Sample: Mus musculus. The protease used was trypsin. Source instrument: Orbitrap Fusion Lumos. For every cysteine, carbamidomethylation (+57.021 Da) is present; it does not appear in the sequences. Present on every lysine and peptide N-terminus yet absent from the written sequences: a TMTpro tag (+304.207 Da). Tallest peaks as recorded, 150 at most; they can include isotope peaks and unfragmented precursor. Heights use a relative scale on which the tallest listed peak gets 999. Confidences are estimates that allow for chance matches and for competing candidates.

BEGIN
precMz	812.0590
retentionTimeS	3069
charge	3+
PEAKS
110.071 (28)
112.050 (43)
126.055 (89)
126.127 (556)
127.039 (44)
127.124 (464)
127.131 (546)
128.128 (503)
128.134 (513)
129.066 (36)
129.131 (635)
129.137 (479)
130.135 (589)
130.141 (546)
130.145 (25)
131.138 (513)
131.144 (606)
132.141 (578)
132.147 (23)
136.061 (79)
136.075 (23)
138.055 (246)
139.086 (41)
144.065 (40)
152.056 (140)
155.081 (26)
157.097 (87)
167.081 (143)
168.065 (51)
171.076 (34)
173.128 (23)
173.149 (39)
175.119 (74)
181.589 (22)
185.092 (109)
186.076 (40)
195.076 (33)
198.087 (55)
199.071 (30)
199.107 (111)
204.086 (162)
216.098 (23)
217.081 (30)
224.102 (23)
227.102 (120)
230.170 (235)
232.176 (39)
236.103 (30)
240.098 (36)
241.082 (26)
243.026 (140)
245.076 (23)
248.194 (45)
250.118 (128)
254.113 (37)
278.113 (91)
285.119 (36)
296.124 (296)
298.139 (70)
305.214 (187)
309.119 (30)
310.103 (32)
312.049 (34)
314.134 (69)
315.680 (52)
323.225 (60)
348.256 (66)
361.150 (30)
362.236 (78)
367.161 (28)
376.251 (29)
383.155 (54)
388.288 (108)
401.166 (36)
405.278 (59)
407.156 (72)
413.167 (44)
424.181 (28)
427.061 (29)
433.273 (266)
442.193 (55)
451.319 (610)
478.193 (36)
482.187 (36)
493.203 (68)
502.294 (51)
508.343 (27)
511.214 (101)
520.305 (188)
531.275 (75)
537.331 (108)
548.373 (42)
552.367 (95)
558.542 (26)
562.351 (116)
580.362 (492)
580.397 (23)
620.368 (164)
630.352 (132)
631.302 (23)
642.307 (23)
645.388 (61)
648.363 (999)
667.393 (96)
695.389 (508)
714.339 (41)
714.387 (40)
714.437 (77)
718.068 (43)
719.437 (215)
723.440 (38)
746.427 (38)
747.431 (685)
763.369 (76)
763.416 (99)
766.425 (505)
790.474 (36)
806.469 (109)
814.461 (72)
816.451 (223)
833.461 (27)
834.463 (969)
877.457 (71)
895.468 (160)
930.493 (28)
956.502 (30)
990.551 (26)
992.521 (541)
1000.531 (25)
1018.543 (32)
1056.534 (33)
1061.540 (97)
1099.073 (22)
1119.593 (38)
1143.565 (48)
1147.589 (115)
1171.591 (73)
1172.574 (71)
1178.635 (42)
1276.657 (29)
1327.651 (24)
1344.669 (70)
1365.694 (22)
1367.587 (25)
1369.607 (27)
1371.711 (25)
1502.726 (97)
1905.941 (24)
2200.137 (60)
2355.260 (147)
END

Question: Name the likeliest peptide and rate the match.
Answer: GASQVSPSEQS(+79.97)PEADEK (confidence 99%)

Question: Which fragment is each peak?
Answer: reporter ion (126.127), reporter ion (127.124), reporter ion (127.131), reporter ion (128.128), reporter ion (128.134), reporter ion (129.131), reporter ion (129.137), reporter ion (130.135), reporter ion (130.141), reporter ion (130.145), reporter ion (131.138), reporter ion (131.144), reporter ion (132.141), reporter ion (132.147), internal-SP-CO (157.097), internal-SP-H2O (167.081), internal-SP (185.092), internal-SQ-H2O (198.087), internal-SE-H2O (199.071), internal-PE-CO (199.107), internal-SQ (216.098), internal-SE (217.081), internal-PE (227.102), internal-DE (245.076), internal-PSE-H2O (296.124), internal-PEA (298.139), whole tag (305.214), internal-PSE (314.134), b(1) (362.236), internal-SPSE (401.166), a(2) (405.278), internal-PEAD (413.167), b(2) (433.273), internal-PSEQ (442.193), y(1) (451.319), b(3)-H2O (502.294), b(3) (520.305), y(7)-H3PO4++ (531.275), y(2)-H2O (562.351), y(2) (580.362), a(4) (620.368), b(4)-H2O (630.352), b(4) (648.363), y(3) (695.389), a(5) (719.437), b(5) (747.431), y(4) (766.425), a(6) (806.469), b(6)-H2O (816.451), b(6) (834.463), y(5)-H2O (877.457), y(5) (895.468), a(8) (990.551), y(6) (992.521), b(8)-H2O (1000.531), b(8) (1018.543), y(7)-H3PO4 (1061.540), a(9) (1119.593), b(9) (1147.589), b(11)-H3PO4 (1344.669), y(11)-H3PO4 (1502.726)

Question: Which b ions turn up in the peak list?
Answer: b1, b2, b3, b4, b5, b6, b8 and b9.

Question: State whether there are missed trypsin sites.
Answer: None present.

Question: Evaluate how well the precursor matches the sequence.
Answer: m/z calculated: 812.0592. Resulting error: -0.2 ppm.